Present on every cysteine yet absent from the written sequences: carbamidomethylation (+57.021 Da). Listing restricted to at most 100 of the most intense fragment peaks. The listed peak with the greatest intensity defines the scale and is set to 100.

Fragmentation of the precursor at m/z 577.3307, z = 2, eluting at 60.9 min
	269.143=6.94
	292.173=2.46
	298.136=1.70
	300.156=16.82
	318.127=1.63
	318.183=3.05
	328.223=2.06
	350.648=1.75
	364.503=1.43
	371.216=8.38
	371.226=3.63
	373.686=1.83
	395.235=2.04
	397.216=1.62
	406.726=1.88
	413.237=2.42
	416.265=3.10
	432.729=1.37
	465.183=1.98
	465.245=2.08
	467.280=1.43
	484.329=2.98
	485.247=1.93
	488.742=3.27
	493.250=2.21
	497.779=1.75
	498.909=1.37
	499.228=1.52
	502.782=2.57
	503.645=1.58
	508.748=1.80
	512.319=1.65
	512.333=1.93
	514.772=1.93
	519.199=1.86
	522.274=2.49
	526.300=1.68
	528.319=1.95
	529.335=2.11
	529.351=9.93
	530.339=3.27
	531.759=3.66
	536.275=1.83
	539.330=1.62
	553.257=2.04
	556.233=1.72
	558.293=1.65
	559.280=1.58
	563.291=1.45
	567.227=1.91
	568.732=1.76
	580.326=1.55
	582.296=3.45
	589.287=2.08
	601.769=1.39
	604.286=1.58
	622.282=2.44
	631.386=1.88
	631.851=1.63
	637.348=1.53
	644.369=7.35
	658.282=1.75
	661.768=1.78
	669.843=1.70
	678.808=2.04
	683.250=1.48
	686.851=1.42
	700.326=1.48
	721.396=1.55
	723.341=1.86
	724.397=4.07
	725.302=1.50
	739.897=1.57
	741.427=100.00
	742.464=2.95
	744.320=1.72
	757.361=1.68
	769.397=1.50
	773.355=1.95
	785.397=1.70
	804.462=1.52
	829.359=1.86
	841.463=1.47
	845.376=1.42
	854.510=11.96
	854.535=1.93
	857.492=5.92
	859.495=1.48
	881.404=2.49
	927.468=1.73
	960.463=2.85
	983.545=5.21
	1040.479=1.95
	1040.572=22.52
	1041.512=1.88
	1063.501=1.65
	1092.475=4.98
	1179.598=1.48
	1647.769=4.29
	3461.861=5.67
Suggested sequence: IGELPDIQIR
Probability correct: 99%
Modified residues: none | Formula: C51H88N14O16 | Theoretical neutral mass: 1152.6503 Da | Intensity explained: 51% | Bond coverage: 7 of 9 | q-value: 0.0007 | Measured neutral mass: 1152.647 Da
Ion assignments:
- b3, 300.16
- y6^2, 371.22
- b4-H2O, 395.24
- b4, 413.24
- y3, 416.27
- y4-NH3, 512.32
- y4, 529.35
- y5, 644.37
- y6-NH3, 724.40
- y6, 741.43
- y7, 854.51
- y8, 983.55
- y9, 1040.57

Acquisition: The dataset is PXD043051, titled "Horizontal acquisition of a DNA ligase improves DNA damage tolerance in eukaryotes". Organism(s): Adineta vaga. Recorded for this sample: material: whole animal soluble protein extract. The digestion used trypsin. Instrument | timsTOF Pro.